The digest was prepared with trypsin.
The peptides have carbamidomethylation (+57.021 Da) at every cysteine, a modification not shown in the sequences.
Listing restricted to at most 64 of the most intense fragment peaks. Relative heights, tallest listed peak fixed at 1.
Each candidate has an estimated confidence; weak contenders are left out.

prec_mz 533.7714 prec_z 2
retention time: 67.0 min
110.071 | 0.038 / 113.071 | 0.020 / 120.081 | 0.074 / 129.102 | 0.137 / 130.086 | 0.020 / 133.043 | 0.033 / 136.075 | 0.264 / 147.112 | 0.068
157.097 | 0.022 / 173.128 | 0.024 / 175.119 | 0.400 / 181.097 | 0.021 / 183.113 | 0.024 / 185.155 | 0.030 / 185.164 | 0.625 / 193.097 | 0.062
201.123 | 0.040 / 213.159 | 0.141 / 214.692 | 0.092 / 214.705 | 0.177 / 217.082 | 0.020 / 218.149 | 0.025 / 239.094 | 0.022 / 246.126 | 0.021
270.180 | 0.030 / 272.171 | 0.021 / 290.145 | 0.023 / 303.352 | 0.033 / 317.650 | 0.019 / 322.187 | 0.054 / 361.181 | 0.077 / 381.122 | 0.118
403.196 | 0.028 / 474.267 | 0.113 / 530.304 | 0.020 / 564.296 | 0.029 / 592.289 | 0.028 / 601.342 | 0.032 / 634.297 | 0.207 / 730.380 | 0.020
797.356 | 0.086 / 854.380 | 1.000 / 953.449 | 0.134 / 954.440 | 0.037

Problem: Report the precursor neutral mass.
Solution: Computed: 1065.528 Da. Method: (m/z − 1.00728) × 2.

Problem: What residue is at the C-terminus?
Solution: It is arginine (R).

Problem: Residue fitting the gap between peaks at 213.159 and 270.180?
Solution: The gap equals 57.021 and corresponds to glycine (G), which has a residue mass of 57.021.

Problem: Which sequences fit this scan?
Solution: IVGYCIADR
Estimated confidence: confident, 99%

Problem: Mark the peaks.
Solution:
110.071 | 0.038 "n/a" / 113.071 | 0.020 "n/a" / 120.081 | 0.074 "n/a" / 129.102 | 0.137 "int(VG-CO)" / 130.086 | 0.020 "n/a" / 133.043 | 0.033 "C(cam) immonium" / 136.075 | 0.264 "Y immonium" / 147.112 | 0.068 "n/a"
157.097 | 0.022 "int(VG)" / 173.128 | 0.024 "n/a" / 175.119 | 0.400 "y1" / 181.097 | 0.021 "n/a" / 183.113 | 0.024 "n/a" / 185.155 | 0.030 "n/a" / 185.164 | 0.625 "a2" / 193.097 | 0.062 "n/a"
201.123 | 0.040 "n/a" / 213.159 | 0.141 "b2" / 214.692 | 0.092 "n/a" / 214.705 | 0.177 "n/a" / 217.082 | 0.020 "n/a" / 218.149 | 0.025 "n/a" / 239.094 | 0.022 "n/a" / 246.126 | 0.021 "n/a"
270.180 | 0.030 "b3" / 272.171 | 0.021 "n/a" / 290.145 | 0.023 "y2" / 303.352 | 0.033 "n/a" / 317.650 | 0.019 "y5^2" / 322.187 | 0.054 "n/a" / 361.181 | 0.077 "y3" / 381.122 | 0.118 "int(GYC)"
403.196 | 0.028 "n/a" / 474.267 | 0.113 "y4" / 530.304 | 0.020 "n/a" / 564.296 | 0.029 "n/a" / 592.289 | 0.028 "n/a" / 601.342 | 0.032 "n/a" / 634.297 | 0.207 "y5" / 730.380 | 0.020 "n/a"
797.356 | 0.086 "y6" / 854.380 | 1.000 "y7" / 953.449 | 0.134 "y8" / 954.440 | 0.037 "n/a"

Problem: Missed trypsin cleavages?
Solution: Zero.

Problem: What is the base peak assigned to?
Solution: The ion y7 accounts for m/z 854.380: the last 7 residues (GYCIADR), charge 1+.

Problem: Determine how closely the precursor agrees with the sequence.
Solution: Computed m/z 533.7711, giving +0.5 ppm error.

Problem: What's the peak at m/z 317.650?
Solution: The annotation at m/z 317.650 is y5^2, which stands for the last 5 residues (CIADR), charge 2+.